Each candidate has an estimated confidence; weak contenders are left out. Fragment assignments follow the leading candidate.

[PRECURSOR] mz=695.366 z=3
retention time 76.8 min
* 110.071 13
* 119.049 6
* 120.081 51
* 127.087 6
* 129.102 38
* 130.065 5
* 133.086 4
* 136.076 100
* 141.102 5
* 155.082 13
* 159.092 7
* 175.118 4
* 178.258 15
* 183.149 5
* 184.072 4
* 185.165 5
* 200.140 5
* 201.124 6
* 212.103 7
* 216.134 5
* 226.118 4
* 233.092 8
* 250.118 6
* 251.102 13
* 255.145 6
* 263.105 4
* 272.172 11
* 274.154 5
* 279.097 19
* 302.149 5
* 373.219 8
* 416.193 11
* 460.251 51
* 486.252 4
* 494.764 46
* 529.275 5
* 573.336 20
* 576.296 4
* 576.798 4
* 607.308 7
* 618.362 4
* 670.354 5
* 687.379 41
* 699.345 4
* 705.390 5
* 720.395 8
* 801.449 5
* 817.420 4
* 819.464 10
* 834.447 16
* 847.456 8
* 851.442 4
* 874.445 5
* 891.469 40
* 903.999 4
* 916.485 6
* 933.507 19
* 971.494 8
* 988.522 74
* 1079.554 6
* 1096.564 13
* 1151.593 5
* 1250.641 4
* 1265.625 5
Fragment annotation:
mz,ion
120.081,immonium F
127.087,int PG-CO
136.076,immonium Y
155.082,int PG
175.118,y1
201.124,int LS
216.134,int SK
251.102,a2
255.145,y2-NH3
272.172,y2
279.097,b2
302.149,int PGF
373.219,y3
416.193,int PGFN
460.251,y4
486.252,y9-NH3^2+
494.764,y9^2+
529.275,int PGFNI
573.336,y5
576.296,y10^2+
576.798,y10^2+ 13C
607.308,b5
670.354,y6-NH3
687.379,y6
720.395,b6
801.449,b7-H2O
817.420,y7-NH3
819.464,b7
834.447,y7
874.445,y8-NH3
891.469,y8
916.485,b8-NH3
933.507,b8
971.494,y9-NH3
988.522,y9
1096.564,b9
1151.593,y10
1250.641,b11
1265.625,y11
Top candidate: YDLSKLVNYPGFNISTPR (secure, 99%)
Modified residues: none | Calculated monoisotopic mass: 2083.0738 Da | Explained intensity: 79% | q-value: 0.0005 | Protein: Zinc finger CCHC domain-containing protein 8 (ZCCHC8, Q6NZY4) | Taxon: Homo sapiens | Observed mass: 2083.076 Da | Residues the ladder does not order: Y1-D2, L3-K5

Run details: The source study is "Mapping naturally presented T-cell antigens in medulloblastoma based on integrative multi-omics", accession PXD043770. Material from Homo sapiens was analysed. Recorded for this sample: material: brain tumor tissue; clinical group: medulloblastoma; extract: HLA class II immunoprecipitation (Tü39 and L243). The peptides went into the measurement without being digested by a protease. Setup: Orbitrap Fusion Lumos, HCD.